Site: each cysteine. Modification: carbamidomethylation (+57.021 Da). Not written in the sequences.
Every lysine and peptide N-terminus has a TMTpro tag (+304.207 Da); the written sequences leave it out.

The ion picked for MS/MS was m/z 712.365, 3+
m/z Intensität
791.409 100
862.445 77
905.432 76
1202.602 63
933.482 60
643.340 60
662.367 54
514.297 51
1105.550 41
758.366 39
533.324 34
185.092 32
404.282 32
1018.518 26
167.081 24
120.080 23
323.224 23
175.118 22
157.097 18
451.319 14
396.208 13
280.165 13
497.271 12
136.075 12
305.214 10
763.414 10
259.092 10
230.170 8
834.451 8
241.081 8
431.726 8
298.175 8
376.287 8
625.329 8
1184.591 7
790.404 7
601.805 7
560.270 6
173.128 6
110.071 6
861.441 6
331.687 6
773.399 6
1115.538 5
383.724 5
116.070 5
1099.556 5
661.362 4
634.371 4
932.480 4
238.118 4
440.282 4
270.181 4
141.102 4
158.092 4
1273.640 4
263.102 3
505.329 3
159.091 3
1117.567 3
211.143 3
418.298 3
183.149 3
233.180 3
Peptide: VEEEAAPSIFDEPLER
Assignment confidence: 99%
Lower-ranked matches: none
PTMs: only the fixed ones
Elemental formula: C88[13C]7H148N20[15N]2O33
Calculated mass: 2134.0755 Da
Explained intensity: 86%
Cleavages seen: 13 of 15
Protein: Leiomodin-1 (LMOD1, P29536)
Location: 309-324
Species: Homo sapiens
Observed mass: 2134.073 Da
Stretches of unproven order: P13-E15
Peak identities: 120.080 immonium F, 157.097 PS-CO internal, 158.092 y(1)-NH3, 167.081 PS-H2O internal, 175.118 y(1), 183.149 PL-CO internal, 185.092 PS internal, 211.143 PL internal, 241.081 EE-H2O internal, 259.092 EE internal, 263.102 FD internal, 280.165 PSI-H2O internal, 298.175 PSI internal, 305.214 intact tag, 376.287 a(1), 404.282 b(1), 497.271 y(4)-NH3, 505.329 a(2), 514.297 y(4), 533.324 b(2), 560.270 PSIFD internal, 601.805 y(10)++, 625.329 y(5)-H2O, 634.371 a(3), 643.340 y(5), 662.367 b(3), 758.366 y(6), 763.414 a(4), 773.399 b(4)-H2O, 791.409 b(4), 834.451 a(5), 862.445 b(5), 905.432 y(7), 933.482 b(6), 1018.518 y(8), 1099.556 b(8)-H2O, 1105.550 y(9), 1117.567 b(8), 1184.591 y(10)-H2O, 1202.602 y(10), 1273.640 y(11)

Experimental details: The origin of the sample is Homo sapiens. Digestion: trypsin. The mass spectrometer used was Orbitrap Exploris 480, with HCD as the fragmentation method.